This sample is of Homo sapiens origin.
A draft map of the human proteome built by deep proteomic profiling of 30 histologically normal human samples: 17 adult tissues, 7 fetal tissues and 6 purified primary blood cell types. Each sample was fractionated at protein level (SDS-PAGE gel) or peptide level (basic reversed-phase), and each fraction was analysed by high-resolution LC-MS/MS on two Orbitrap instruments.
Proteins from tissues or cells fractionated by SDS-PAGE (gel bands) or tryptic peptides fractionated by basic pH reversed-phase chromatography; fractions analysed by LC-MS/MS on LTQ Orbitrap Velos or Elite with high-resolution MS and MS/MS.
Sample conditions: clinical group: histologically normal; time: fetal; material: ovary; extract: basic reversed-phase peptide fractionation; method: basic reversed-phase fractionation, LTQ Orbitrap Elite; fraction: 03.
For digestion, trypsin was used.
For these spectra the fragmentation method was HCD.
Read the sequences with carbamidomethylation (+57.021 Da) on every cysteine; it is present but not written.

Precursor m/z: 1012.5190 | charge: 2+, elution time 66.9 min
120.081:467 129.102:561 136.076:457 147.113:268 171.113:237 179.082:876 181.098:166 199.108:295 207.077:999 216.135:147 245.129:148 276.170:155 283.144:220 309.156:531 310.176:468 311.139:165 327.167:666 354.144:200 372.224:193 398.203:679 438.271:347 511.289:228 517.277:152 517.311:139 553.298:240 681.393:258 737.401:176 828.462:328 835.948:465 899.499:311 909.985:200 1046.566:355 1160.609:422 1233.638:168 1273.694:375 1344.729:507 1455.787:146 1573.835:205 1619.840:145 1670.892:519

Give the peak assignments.
147.113 is y1, 310.176 is y2, 438.271 is y3, 553.298 is y4, 681.393 is y5, 828.462 is y6, 899.499 is y7, 1046.566 is y8, 1160.609 is y9, 1273.694 is y10, 1344.729 is y11, 1573.835 is y13, 1670.892 is y14, 835.948 is y14^2+, 207.077 is b1, 354.144 is b2, 129.102 is y1-H2O, 179.082 is a1, 171.113 is int. PT-CO, 181.098 is int. PT-H2O, 199.108 is int. PT, 245.129 is int. FP, 276.170 is int. FK, 309.156 is int. PTQ-H2O, 327.167 is int. PTQ, 372.224 is int. KDK, 398.203 is int. PTQA, 511.289 is int. PTQAL, 120.081 is immonium F, 136.076 is immonium Y

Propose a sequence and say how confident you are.
[+43.0058]-YFPTQALNFAFKDKYK (99%)